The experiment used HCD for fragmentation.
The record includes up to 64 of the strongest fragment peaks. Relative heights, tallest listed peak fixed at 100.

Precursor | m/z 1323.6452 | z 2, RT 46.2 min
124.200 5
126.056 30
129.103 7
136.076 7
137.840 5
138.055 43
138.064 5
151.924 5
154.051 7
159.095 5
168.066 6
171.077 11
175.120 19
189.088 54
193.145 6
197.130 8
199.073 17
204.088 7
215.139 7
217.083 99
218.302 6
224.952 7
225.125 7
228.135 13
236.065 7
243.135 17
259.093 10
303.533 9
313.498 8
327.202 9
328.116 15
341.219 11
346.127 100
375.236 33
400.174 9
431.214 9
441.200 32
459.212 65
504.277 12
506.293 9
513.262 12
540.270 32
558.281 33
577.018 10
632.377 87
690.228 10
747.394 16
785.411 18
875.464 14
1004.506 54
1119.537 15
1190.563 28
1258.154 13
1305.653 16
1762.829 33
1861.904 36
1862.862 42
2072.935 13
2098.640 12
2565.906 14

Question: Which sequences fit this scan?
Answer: SEELVQVVENSELADEQDKETVR - confident, 99%

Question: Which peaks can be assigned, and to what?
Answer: 175.120 = y1, 375.236 = y3, 504.277 = y4, 632.377 = y5, 747.394 = y6, 875.464 = y7, 1004.506 = y8, 1119.537 = y9, 1190.563 = y10, 1762.829 = y15, 1861.904 = y16, 217.083 = b2, 346.127 = b3, 459.212 = b4, 558.281 = b5, 785.411 = b7, 199.073 = b2-H2O, 328.116 = b3-H2O, 441.200 = b4-H2O, 540.270 = b5-H2O, 189.088 = a2, 431.214 = a4, 215.139 = int EL-CO, 225.125 = int EL-H2O, 228.135 = int VQ, 243.135 = int EL, 259.093 = int EE, 327.202 = int VQV, 341.219 = int LVQ

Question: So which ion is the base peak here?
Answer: The peak at m/z 346.127 is the ion b3, which here means the first 3 residues (SEE), charge 1+.

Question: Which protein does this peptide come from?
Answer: Proton-activated chloride channel (PACC1, Q9H813), residues 14 to 36.